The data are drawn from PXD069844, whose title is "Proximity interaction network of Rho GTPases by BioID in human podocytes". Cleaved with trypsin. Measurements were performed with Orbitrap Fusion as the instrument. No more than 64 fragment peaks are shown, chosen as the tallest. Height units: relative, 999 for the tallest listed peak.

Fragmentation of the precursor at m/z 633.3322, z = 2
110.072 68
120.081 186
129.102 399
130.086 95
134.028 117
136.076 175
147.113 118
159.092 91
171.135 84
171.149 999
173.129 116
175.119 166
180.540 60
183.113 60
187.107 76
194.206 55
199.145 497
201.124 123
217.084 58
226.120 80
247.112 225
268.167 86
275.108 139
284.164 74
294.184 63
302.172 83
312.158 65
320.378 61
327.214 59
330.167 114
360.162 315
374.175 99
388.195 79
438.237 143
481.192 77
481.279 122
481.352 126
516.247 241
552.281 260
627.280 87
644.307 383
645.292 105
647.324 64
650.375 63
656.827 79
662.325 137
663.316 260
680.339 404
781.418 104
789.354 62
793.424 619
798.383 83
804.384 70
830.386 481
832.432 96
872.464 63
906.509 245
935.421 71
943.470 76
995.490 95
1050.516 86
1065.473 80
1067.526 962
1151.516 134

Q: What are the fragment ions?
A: immonium F 120.081 | y1-H2O 129.102 | y1-NH3 130.086 | y1 147.113 | a2 171.149 | b2 199.145 | int. C(cm)L-CO 247.112 | int. C(cm)L 275.108 | y2 294.184 | b3 360.162 | int. VC(cm)L 374.175 | int. C(cm)LI 388.195 | y4 438.237 | y5 552.281 | y6-H2O 662.325 | y6-NH3 663.316 | y6 680.339 | y7 793.424 | y8 906.509 | y9 1067.526

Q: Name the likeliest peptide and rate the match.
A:
  VVC(cm)LIQNGSFK [very strong]

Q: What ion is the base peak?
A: Identity of m/z 171.149: a2 - the first 2 residues (VV), charge 1+, minus CO.

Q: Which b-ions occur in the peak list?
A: b2 and b3.

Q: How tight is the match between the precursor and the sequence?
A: The error is +1.0 ppm relative to the theoretical m/z of 633.3316.